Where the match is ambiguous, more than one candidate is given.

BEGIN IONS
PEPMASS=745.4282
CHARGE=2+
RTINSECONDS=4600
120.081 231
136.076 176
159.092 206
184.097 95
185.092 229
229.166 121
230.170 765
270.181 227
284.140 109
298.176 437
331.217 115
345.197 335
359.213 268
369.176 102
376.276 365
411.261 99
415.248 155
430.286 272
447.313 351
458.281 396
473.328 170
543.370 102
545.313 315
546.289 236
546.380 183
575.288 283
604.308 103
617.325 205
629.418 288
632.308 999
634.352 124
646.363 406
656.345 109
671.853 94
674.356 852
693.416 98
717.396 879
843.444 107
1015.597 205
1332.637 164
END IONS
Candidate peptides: {"[Acetyl]-AAILGDTIM[Oxidation]VAK[TMT6plex]": "near certain"}
Mods: acetylation on the N-terminus, oxidation on M9 and a TMT 6/10/11-plex tag on K12; Molecular formula: C63[13C]4H117N14[15N]O20S; Error: -0.4 ppm; Explained intensity: 32%; Backbone bonds with an ion: 7 of 11; Organism: Homo sapiens
Peak labels:
| m/z | ion |
|---|---|
| 230.17 | intact tag |
| 298.18 | b3 |
| 376.28 | y1 |
| 447.31 | y2 |
| 629.42 | y4-64 |
| 430.29 | y2-17 |
| 185.09 | b2 |
| 270.18 | a3 |
| 1015.60 | y8-64 |
| 546.38 | y3 |
| 411.26 | b4 |
| 693.42 | y4 |

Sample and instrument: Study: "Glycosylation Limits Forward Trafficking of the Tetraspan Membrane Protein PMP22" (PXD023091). The sample was prepared from Homo sapiens. The sample: strain: HEK293; material: cell lysate; treatment: anti-myc co-immunoprecipitation (PMP22 bait); extract: anti-myc immunoprecipitate; method: TMT 6-plex, MudPIT LC-MS/MS. The peptides come from proteins digested with trypsin. Dissociation method: HCD.